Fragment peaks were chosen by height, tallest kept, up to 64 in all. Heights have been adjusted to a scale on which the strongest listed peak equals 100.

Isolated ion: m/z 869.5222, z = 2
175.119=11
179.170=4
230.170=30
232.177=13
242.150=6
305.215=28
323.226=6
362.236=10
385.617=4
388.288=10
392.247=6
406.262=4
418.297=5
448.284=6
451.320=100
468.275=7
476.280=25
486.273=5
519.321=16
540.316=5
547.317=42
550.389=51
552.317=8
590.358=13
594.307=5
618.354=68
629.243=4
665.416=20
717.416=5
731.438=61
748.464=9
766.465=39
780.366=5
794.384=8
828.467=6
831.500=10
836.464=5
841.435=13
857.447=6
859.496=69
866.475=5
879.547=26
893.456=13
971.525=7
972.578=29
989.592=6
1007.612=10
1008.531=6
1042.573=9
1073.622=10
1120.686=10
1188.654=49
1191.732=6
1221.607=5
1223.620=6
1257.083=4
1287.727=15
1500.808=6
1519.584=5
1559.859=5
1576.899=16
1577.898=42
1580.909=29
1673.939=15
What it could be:
* (+304.21)-GNAALQITDVK(+304.21), probability 0.99
Molecular formula: C64[13C]14H134N16[15N]4O23
Mass error: +1.0 ppm
Intensity explained: 67%
Cleavages seen: 10 of 10
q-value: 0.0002
Protein's organism: Mus musculus
Fragment assignments: 242.150 internal LQ, 305.215 tag ion, 362.236 b1, 448.284 a2, 451.320 y1, 476.280 b2, 519.321 a3, 547.317 b3, 550.389 y2, 590.358 a4, 618.354 b4, 665.416 y3, 731.438 b5, 766.465 y4, 831.500 a6, 859.496 b6, 879.547 y5, 972.578 b7, 989.592 y6-H2O, 1007.612 y6, 1073.622 b8, 1120.686 y7, 1188.654 b9, 1191.732 y8, 1287.727 b10

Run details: The sample comes from Mus musculus. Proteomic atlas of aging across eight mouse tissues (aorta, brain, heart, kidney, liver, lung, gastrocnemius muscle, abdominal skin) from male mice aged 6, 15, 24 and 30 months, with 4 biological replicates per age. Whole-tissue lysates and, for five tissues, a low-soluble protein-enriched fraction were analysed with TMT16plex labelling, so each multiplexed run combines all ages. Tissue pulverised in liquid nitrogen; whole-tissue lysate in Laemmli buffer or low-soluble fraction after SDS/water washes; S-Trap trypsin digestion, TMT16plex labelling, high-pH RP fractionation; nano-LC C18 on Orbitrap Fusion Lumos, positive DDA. The proteins were cleaved with trypsin. Acquisition instrument: Orbitrap Fusion Lumos.